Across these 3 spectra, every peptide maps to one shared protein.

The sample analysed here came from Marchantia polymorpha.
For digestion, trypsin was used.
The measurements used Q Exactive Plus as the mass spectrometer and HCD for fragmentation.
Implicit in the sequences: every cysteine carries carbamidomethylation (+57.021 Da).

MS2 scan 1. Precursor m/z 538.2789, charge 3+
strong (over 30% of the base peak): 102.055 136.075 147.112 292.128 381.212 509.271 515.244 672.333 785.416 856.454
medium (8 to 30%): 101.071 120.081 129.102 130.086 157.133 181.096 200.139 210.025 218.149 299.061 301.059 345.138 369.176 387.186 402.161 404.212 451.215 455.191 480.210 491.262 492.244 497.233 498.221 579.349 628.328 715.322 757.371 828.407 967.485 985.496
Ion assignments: imm. Q (101.071) | imm. E (102.055) | y1-H2O (129.102) | y1-NH3 (130.086) | imm. Y (136.075) | y1 (147.112) | y2-H2O (200.139) | y2 (218.149) | int YQ (292.128) | int SEQ (345.138) | b4-H2O (369.176) | y3 (381.212) | b4 (387.186) | int GSEQ (402.161) | int YQY (455.191) | y4-H2O (491.262) | y4-NH3 (492.244) | b5-H2O (497.233) | b5-NH3 (498.221) | y4 (509.271) | b5 (515.244) | b6 (628.328) | y5 (672.333) | b7 (757.371) | y6 (785.416) | b8 (828.407) | y7 (856.454) | y8-H2O (967.485) | y8 (985.496)
Peptide: IGSEQIEALYQYAK - 99%

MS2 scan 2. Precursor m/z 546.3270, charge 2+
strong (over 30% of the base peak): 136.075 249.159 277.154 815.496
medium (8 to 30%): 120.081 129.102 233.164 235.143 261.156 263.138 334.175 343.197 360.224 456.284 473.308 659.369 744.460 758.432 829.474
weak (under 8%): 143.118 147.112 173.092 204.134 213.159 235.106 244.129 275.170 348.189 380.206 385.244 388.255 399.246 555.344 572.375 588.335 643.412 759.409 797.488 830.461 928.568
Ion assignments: y1-H2O (129.102) | imm. Y (136.075) | y1 (147.112) | int AT (173.092) | int VI (213.159) | y2-NH3 (244.129) | a2 (249.159) | y2 (261.156) | b2 (277.154) | y3-NH3 (343.197) | b3 (348.189) | y3 (360.224) | int TAVI (385.244) | y8-H2O++ (399.246) | y4-NH3 (456.284) | y4 (473.308) | y5-NH3 (555.344) | y5 (572.375) | y6 (643.412) | y7 (744.460) | y8-H2O (797.488) | y8 (815.496)
Peptide: YLATAVIVNK - 99%

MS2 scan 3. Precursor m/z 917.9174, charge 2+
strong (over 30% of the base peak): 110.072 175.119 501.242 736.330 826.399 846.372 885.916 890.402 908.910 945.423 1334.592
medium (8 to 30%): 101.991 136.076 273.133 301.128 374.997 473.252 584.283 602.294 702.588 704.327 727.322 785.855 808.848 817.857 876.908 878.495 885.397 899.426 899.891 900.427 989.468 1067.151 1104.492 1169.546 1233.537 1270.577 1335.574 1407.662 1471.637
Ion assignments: imm. H (110.072) | imm. Y (136.076) | y1 (175.119) | int YH-CO (273.133) | int YH (301.128) | a4 (473.252) | b4 (501.242) | b5-H2O (584.283) | b5 (602.294) | y12-CH4SO++ (704.327) | y12-H2O++ (727.322) | y12++ (736.330) | y13-CH4SO++ (785.855) | y13-H2O++ (808.848) | y13++ (817.857) | y7-CH4SO (826.399) | b7 (846.372) | precursor-CH4SO++ (885.916) | y7 (890.402) | precursor-H2O++ (908.910) | b8 (945.423) | y8 (989.468) | y9 (1104.492) | y10-CH4SO (1169.546) | y10 (1233.537) | y11 (1334.592) | y12 (1471.637)
Peptide: SLYHTEDVPQEM[+15.9949]VDR - 99%

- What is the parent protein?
  Eukaryotic translation initiation factor 3 subunit E (AXG93_3960s1480, A0A176VI58).

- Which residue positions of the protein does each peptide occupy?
  SLYHTEDVPQEMVDR (60-74), IGSEQIEALYQYAK (122-135), YLATAVIVNK (253-262).

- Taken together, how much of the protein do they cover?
  Coverage: 39 of 440 residues, 9%.